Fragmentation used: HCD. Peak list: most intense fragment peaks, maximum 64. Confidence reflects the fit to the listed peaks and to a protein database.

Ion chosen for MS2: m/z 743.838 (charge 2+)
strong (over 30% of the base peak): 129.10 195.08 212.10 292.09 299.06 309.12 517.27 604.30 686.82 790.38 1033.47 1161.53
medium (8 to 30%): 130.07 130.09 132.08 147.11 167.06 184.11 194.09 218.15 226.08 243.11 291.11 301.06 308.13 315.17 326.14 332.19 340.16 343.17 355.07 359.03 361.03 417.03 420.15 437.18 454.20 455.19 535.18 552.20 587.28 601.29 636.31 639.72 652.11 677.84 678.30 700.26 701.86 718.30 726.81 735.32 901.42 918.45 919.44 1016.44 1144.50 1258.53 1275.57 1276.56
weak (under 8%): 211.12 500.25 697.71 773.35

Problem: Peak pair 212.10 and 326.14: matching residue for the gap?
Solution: The residue matching the gap of 114.04 is asparagine (N), residue mass 114.04.

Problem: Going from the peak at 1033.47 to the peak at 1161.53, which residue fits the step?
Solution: The gap is 128.06, which matches glutamine (Q), residue mass 128.06.

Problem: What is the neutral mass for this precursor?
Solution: From (m/z − 1.00728) × 2 we get 1485.661 Da.

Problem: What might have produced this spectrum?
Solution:
  NPNQDQWSGQNAK, 0.99

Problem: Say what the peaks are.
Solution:
* 147.11 = y1
* 218.15 = y2
* 332.19 = y3
* 517.27 = y5
* 604.30 = y6
* 790.38 = y7
* 918.45 = y8
* 1033.47 = y9
* 1161.53 = y10
* 1275.57 = y11
* 686.82 = y12++
* 212.10 = b2
* 326.14 = b3
* 454.20 = b4
* 129.10 = y1-H2O
* 130.09 = y1-NH3
* 315.17 = y3-NH3
* 500.25 = y5-NH3
* 587.28 = y6-NH3
* 773.35 = y7-NH3
* 901.42 = y8-NH3
* 1016.44 = y9-NH3
* 1144.50 = y10-NH3
* 1258.53 = y11-NH3
* 678.30 = y12-NH3++
* 194.09 = b2-H2O
* 195.08 = b2-NH3
* 308.13 = b3-H2O
* 309.12 = b3-NH3
* 437.18 = b4-NH3
* 552.20 = b5-NH3
* 184.11 = a2
* 735.32 = p-NH3++
* 243.11 = NQ internal
* 340.16 = PNQ internal
* 455.19 = PNQD internal

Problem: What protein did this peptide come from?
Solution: Semenogelin-2 (SEMG2, Q02383), residues 512 to 524.

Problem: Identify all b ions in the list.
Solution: b2, b3 and b4.